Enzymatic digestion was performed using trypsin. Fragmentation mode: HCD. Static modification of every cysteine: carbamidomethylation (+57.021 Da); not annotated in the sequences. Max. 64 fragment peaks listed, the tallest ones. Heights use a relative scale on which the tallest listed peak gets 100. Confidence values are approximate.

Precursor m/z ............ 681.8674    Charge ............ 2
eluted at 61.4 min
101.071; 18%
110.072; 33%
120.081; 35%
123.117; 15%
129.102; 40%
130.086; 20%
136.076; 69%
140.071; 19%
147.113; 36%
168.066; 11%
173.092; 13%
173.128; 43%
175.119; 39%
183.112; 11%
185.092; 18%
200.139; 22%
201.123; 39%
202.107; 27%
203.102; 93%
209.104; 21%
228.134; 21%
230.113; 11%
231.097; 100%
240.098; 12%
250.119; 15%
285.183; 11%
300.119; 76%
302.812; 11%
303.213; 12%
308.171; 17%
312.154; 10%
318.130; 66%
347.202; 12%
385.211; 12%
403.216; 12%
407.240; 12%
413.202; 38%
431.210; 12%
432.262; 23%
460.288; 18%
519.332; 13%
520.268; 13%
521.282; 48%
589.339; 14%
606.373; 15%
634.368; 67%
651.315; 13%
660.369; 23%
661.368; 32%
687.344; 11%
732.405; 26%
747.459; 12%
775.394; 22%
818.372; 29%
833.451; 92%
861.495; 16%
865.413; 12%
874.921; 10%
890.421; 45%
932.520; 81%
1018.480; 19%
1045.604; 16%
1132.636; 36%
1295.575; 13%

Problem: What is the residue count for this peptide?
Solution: A total of 12 residues.

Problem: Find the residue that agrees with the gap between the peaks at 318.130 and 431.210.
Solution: Spacing 113.080 -> leucine or isoleucine (L/I), residue mass 113.084.

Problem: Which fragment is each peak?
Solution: 147.113 = y1 +K; 432.262 = y3 +WV; 661.368 = y5 +TQ; 732.405 = y6 +A; 833.451 = y7 +T; 932.520 = y8 +V; 1045.604 = y9 +I; 1132.636 = y10 +S; 231.097 = b2 +TE; 318.130 = b3 +S; 431.210 = b4 +I; 129.102 = y1-H2O; 130.086 = y1-NH3; 300.119 = b3-H2O; 413.202 = b4-H2O; 203.102 = a2; 403.216 = a4; 173.092 = int(TA); 173.128 = int(SI-CO); 183.112 = int(SI-H2O); 201.123 = int(SI); 230.113 = int(TQ); 101.071 = imm. Q

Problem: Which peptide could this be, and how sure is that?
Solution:
1. TESIVTATQWVK | confident
Probably mixed in: HAVVNLINYQDDAELATR (3+, m/z 681.35): 175.119 = y1; 209.104 = b2; 308.171 = b3; 347.202 = y3; 407.240 = b4; 460.288 = y4; 521.282 = b5; 634.368 = b6; 660.369 = y6; 775.394 = y7; 861.495 = b8; 890.421 = y8; 1018.480 = y9